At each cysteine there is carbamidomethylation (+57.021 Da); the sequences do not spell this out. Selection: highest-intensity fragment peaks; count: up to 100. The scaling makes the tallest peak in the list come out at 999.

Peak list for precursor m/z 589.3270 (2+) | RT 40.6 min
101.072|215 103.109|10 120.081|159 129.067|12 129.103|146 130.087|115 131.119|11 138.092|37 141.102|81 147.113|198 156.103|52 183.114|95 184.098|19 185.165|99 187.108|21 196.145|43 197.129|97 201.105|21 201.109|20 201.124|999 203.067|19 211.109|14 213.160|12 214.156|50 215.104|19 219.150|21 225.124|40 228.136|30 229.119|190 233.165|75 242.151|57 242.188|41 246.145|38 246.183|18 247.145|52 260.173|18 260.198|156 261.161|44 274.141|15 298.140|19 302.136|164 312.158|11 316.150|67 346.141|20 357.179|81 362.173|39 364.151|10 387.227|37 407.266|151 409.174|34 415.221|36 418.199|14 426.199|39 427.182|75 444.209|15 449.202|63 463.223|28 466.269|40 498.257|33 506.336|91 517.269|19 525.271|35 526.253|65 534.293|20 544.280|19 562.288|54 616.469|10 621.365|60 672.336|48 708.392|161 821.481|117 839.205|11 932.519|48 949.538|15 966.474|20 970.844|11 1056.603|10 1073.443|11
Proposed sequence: DLQLSDVFLK [0.99]
Molecular formula: C54H88N12O17 | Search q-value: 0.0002 | Measured neutral mass: 1176.639 Da
Peak labels: 201.124 (a_2) | 101.072 (Imm-Q) | 147.113 (y_1) | 229.119 (b_2) | 302.136 (internal SDV) | 708.392 (y_6) | 120.081 (Imm-F) | 260.198 (y_2) | 407.266 (y_3) | 129.103 (y_1-H2O) | 821.481 (y_7) | 130.087 (y_1-NH3) | 506.336 (y_4) | 357.179 (b_3) | 233.165 (internal FL-CO) | 316.150 (internal LSD) | 449.202 (internal SDVF) | 621.365 (y_5) | 242.151 (internal LQ) | 247.145 (internal VF) | 214.156 (internal LQ-CO) | 932.519 (y_8-NH3) | 261.161 (internal FL) | 242.188 (y_2-H2O) | 466.269 (y_8-H2O²⁺) | 362.173 (internal DVF) | 415.221 (internal LSDV) | 219.150 (internal VF-CO) | 187.108 (internal DV-CO) | 215.104 (internal DV) | 203.067 (internal SD) | 298.140 (internal LSD-H2O) | 444.209 (internal QLSD) | 949.538 (y_8) | 211.109 (b_2-H2O)

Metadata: The sample was digested using trypsin. Spectra from Q Exactive, fragmentation method HCD.